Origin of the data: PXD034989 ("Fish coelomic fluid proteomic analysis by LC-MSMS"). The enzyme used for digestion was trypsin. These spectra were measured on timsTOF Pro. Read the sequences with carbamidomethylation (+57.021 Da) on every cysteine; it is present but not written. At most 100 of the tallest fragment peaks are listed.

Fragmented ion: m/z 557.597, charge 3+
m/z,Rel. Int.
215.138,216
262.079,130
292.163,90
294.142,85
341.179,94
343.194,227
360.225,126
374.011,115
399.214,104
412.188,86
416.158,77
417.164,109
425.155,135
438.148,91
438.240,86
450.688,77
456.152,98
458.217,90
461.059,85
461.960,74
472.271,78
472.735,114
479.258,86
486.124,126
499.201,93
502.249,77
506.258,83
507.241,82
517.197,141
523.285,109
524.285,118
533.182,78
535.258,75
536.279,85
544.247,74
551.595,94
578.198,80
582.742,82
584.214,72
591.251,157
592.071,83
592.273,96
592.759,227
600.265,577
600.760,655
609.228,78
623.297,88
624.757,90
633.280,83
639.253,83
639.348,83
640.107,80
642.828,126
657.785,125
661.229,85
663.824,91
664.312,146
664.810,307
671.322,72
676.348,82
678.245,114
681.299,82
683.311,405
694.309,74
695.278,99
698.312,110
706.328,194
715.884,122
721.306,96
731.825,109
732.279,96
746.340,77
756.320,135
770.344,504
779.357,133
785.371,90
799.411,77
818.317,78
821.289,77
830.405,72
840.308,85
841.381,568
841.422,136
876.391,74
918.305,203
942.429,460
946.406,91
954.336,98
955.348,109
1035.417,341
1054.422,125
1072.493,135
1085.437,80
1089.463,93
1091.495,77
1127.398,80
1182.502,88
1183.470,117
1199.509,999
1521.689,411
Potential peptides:
* LETKPCTGTCYNVK [near certain]
PTMs: only the fixed ones
Calculated monoisotopic mass: 1669.7804 Da
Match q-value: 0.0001
Peak annotations:
360.23	y3
523.29	y4
683.31	y5
841.38	y7
942.43	y8
1199.51	y10
600.27	y10(2+)
664.31	y11(2+)
779.36	y13(2+)
472.27	b4
830.41	b7
343.19	y3-NH3
506.26	y4-NH3
412.19	y7-H2O(2+)
1085.44	y9-NH3
1182.50	y10-NH3
591.25	y10-H2O(2+)
706.33	y12-NH3(2+)
770.34	y13-H2O(2+)
215.14	a2
551.60	precursor-H2O(3+)
416.16	internal-PCTG